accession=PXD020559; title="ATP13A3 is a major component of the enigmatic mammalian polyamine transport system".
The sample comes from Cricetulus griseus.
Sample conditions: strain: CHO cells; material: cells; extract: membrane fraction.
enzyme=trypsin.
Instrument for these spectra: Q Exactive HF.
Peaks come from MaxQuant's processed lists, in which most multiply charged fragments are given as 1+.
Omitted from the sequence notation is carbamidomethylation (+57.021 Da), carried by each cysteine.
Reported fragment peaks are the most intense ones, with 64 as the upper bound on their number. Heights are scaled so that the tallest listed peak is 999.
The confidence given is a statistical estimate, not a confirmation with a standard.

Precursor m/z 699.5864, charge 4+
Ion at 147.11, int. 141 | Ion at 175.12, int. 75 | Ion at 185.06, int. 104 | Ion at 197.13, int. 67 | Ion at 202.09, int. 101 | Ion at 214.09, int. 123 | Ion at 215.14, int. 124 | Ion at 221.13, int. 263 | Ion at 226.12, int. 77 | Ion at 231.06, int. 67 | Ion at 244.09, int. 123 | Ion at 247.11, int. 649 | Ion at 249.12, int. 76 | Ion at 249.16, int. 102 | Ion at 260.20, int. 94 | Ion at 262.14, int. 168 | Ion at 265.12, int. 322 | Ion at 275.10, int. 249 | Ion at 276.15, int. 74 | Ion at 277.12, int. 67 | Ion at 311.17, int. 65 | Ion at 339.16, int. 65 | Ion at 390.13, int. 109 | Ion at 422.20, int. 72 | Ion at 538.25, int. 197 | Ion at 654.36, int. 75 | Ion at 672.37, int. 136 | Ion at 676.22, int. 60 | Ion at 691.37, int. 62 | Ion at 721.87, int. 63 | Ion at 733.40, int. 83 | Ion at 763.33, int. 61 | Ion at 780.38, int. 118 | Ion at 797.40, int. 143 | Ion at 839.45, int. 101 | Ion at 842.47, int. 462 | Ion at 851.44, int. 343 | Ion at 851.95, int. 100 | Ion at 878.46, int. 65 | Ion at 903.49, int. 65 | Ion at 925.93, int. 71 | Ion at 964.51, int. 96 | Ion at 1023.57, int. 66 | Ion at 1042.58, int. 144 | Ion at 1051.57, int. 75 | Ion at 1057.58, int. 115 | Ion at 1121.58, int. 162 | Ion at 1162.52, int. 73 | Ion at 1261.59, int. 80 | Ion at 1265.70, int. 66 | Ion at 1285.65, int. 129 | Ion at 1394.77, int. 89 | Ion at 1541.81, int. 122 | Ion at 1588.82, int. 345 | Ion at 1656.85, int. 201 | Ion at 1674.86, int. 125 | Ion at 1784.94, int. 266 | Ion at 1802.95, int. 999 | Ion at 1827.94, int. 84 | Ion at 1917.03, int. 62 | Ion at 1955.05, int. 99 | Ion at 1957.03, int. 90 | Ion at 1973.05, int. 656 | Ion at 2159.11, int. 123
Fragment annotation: 147.11 y1, 197.13 int. IT-H2O, 215.14 int. IT, 231.06 int. DD, 244.09 int. GEG, 249.12 int. FE-CO, 262.14 y2, 265.12 a2, 275.10 b2-H2O, 277.12 int. FE, 390.13 b3-H2O, 538.25 y4, 676.22 b6-H2O, 780.38 y6, 964.51 y8, 1285.65 y11, 1588.82 y13, 1784.94 y15-H2O, 1802.95 y15, 1955.05 y17-H2O, 1973.05 y17, 2159.11 y19
Possible identities:
  EYDDNGEGITLFRPSHLANKFEDK (0.99)
Mods: none
Formula: C123H183N33O42
Calculated mass: 2794.3198 Da
Matched intensity: 47%
Bonds covered: 10 of 23
Measured neutral mass: 2794.316 Da
Residues the ladder does not order: E1-N5, G6-E7, G8-I9, T10-L11, F12-R13, P14-H16, L17-A18, N19-K20, F21-E22